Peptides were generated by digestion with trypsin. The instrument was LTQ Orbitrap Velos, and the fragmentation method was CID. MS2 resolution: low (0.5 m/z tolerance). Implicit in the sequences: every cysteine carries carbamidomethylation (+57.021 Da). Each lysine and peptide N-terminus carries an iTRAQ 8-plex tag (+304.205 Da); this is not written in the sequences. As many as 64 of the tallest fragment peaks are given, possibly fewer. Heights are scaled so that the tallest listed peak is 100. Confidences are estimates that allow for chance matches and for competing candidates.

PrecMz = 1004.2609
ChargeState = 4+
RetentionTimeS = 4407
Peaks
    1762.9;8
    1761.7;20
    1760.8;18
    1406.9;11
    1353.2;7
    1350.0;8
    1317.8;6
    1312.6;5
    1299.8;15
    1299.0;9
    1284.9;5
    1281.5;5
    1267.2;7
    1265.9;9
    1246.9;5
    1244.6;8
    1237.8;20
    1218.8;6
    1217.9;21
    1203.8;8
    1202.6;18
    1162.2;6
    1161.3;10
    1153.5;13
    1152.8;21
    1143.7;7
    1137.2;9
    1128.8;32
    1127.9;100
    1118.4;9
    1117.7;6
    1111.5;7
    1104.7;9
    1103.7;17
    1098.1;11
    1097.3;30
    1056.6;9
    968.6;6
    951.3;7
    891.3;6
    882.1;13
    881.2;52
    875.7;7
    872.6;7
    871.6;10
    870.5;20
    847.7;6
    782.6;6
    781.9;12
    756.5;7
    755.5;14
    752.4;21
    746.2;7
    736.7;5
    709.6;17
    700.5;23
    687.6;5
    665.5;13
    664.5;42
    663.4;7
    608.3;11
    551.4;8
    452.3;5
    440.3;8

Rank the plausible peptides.
1. M[Oxidation]VIPGGIDVNTYLQKPSQGM[Oxidation]TSADDFFQGTR - confident

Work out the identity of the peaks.
452.3	b1+
551.4	b2+
608.3	y5+
664.5	b3+
665.5	b3+ 13C
709.6	b11++
755.5	y6+
756.5	y6+ 13C
870.5	y7+
871.6	y7+ 13C
875.7	b6+
881.2	y16++
1056.6	y9+
1097.3	y17++
1103.7	b8+
1104.7	b8+ 13C
1117.7	y28+++
1127.9	b15++
1143.7	y10+
1161.3	y18++
1202.6	b9+
1203.8	b9+ 13C
1217.9	y19++
1244.6	y11+
1299.0	y20++
1350.0	y21++
1406.9	y22++
1760.8	y16+
1761.7	y16+ 13C

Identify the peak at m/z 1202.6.
The peak at m/z 1202.6 comes from b9+, that is, the first 9 residues (MVIPGGIDV), charge 1+.

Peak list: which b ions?
b1, b2, b3, b6, b8, b9, b11 and b15.

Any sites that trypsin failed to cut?
None were missed.

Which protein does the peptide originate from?
Dihydropyrimidinase-related protein 1 (Crmp1, Q62950, Rattus norvegicus), residues 64 to 94.